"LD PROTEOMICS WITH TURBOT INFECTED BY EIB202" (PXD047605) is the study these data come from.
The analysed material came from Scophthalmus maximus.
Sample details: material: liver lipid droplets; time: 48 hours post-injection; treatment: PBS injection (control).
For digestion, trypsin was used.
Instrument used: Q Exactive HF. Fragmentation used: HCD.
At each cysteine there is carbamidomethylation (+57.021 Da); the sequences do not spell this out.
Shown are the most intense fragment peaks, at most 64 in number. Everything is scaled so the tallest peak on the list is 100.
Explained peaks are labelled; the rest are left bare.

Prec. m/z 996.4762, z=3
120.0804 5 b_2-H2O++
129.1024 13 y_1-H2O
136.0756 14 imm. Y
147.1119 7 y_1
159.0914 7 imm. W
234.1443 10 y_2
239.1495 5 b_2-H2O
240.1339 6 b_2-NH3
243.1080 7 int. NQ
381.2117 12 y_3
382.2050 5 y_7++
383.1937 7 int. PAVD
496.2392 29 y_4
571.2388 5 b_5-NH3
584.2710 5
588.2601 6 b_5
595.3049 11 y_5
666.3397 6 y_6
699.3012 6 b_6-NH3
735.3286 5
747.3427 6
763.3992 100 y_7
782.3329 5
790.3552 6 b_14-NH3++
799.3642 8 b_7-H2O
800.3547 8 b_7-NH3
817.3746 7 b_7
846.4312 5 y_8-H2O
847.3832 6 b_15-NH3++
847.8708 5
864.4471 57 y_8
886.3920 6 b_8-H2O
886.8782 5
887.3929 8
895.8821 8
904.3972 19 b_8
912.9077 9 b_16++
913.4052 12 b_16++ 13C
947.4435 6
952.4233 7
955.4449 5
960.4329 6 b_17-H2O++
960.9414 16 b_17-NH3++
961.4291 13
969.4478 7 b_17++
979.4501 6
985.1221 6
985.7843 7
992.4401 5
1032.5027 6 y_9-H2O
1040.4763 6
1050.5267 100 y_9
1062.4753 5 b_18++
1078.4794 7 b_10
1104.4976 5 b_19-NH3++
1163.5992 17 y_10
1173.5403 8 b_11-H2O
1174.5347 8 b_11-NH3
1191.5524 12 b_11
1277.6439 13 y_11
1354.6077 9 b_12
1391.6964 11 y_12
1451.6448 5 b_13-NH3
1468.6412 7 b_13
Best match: QKDSEQTSSSLYNQNNIWTPAVDFSK (99%)
Intensity explained: 86%
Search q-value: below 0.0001